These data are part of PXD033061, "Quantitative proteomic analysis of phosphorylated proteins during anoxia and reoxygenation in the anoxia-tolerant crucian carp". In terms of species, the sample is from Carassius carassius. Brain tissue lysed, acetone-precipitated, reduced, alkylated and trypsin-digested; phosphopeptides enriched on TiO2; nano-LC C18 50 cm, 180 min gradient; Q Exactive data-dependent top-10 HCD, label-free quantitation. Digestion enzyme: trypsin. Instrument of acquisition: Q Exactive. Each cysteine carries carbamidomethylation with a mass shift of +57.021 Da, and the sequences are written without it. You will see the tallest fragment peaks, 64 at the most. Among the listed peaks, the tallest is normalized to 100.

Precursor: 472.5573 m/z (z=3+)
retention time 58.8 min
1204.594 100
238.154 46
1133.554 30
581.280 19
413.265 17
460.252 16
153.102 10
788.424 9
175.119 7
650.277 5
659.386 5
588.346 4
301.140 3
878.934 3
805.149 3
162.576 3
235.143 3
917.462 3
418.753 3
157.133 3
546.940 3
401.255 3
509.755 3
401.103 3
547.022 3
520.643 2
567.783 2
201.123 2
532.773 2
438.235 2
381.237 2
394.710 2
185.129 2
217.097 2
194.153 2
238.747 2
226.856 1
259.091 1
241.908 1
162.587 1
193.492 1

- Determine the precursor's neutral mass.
  1414.650 Da, obtained as 3 × (m/z − 1.00728).

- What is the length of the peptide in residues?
  Residue count: 12.

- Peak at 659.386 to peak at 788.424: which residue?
  Gap of 129.038 observed, consistent with residue mass 129.043 for glutamate (E).

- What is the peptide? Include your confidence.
  1. IAS[Phospho]FEEAKGLDR, probability 0.99

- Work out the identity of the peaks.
  157.133 a2, 175.119 y1, 185.129 b2, 259.091 int(EE), 394.710 y7^2, 460.252 y4, 532.773 y9^2, 588.346 y5, 659.386 y6, 788.424 y7, 917.462 y8, 1133.554 y10-H3PO4, 1204.594 y11-H3PO4

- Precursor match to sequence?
  Expected m/z 472.5571; deviation +0.5 ppm.

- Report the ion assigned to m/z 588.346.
  The peak at m/z 588.346 is the ion y5, which here means the last 5 residues (KGLDR), charge 1+.

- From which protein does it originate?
  Serine/threonine-protein phosphatase (LOC113057688, A0A6P6LB34, Carassius auratus), residues 474 to 485.

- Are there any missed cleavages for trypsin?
  No cut occurred after K8, so the count is 1.